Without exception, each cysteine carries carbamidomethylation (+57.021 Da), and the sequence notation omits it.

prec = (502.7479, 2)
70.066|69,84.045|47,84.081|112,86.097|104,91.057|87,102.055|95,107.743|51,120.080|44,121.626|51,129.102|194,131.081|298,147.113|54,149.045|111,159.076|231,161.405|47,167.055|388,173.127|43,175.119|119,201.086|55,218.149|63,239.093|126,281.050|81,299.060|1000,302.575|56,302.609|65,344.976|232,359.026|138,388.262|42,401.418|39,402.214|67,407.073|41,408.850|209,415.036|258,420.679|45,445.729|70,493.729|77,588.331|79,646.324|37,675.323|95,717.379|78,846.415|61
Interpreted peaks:
| m/z | ion |
|---|---|
| 131.081 | a2 |
| 159.076 | b2 |
| 129.102 | y1-H2O |
| 84.081 | immonium K-NH3 |
| 102.055 | immonium E |
| 588.331 | y6 |
| 717.379 | y7 |
| 218.149 | y2 |
| 846.415 | y8 |
| 147.113 | y1 |
| 84.045 | immonium E-H2O |
| 388.262 | y4 |
Call: SAEEAEAVAK, probability 0.99
Monoisotopic mass: 1003.4822 Da | Precursor error: -1.0 ppm | Share of listed intensity explained: 26% | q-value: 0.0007 | Species: Aspergillus brasiliensis | Measured neutral mass: 1003.481 Da

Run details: Species of origin: Aspergillus brasiliensis CBS 101740. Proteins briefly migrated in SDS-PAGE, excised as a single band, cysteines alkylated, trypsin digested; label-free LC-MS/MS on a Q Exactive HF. Conditions of this sample: strain: CBS 101740; material: conidia; treatment: untreated control; dose: 0 J/cm2. Digestion: trypsin. The experiment used Q Exactive HF as its mass spectrometer.